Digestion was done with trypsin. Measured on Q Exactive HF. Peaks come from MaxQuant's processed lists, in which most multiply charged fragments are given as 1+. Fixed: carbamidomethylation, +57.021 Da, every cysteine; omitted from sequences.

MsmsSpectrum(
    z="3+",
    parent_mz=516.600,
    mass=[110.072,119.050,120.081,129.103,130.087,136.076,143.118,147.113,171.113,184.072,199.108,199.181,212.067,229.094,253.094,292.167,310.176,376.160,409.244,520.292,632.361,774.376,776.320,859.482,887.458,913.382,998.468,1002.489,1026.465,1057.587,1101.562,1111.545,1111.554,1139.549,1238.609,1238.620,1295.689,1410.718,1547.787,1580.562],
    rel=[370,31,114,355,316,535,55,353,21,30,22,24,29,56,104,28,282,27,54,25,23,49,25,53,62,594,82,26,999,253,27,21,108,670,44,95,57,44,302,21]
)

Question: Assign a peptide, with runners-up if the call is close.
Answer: HDYRPEDLIVYK
Probability: 0.99

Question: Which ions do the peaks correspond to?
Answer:
110.072 → Imm-H
129.103 → y1-H2O+
130.087 → y1-NH3+
136.076 → Imm-Y
147.113 → y1+
253.094 → b2+
292.167 → y2-H2O+
310.176 → y2+
409.244 → y3+
913.382 → b7+
998.468 → a8+
1026.465 → b8+
1111.554 → a9+
1139.549 → b9+
1238.620 → b10+
1295.689 → y10+
1410.718 → y11+
1547.787 → p+

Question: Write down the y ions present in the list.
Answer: y1, y2, y3, y10 and y11.

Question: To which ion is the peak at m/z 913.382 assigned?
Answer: m/z 913.382 represents b7+, namely the first 7 residues (HDYRPED), charge 1+.